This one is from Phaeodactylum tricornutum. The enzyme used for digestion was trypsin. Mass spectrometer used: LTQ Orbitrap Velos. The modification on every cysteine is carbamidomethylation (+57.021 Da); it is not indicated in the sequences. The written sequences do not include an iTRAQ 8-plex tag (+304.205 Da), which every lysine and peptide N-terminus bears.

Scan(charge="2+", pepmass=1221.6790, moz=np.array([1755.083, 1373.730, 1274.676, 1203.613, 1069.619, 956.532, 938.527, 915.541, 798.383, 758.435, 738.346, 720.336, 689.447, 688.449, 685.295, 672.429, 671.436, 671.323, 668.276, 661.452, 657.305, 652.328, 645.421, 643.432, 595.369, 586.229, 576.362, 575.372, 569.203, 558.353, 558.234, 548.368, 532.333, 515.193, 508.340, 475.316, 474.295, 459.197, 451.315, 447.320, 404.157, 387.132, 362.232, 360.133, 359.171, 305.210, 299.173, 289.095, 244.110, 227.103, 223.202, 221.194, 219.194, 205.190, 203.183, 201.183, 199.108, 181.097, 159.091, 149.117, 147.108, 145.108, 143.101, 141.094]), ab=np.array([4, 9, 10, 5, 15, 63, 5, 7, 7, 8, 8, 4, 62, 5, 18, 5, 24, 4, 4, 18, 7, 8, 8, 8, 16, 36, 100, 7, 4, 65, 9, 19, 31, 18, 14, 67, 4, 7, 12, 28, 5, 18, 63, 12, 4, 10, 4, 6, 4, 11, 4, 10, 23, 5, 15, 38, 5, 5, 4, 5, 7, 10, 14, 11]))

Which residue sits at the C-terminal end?
Lysine, symbol K.

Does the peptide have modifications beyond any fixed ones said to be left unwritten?
Nope.

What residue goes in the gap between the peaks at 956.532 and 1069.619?
The difference is 113.087, which corresponds to leucine or isoleucine (L/I), residue mass 113.084.

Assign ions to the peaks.
576.362,b3
475.316,b2
558.353,b3-18
362.232,b1
956.532,y6
689.447,b4
586.229,int(PECQA)
447.320,a2
671.436,b4-18
548.368,a3
685.295,int(PECQAV)
387.132,int(PEC)
661.452,a4
515.193,int(PECQ)
595.369,y3
1069.619,y7
508.340,y2
451.315,y1
360.133,int(CQA)
227.103,int(PE)
1274.676,b9
305.210,whole tag
1373.730,b10
758.435,y4
459.197,int(CQAV)
915.541,b6
289.095,int(CQ)
199.108,int(PT)
938.527,y6-18
181.097,int(PT-18)
1203.613,b8

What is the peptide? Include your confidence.
GLTIPECQAVLPTYSGK
Est. probability: 99%

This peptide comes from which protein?
Citrate synthase (PHATRDRAFT_30145, B7G9P5), residues 99 to 115.

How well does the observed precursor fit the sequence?
m/z (calc) = 1221.6798; error = -0.6 ppm.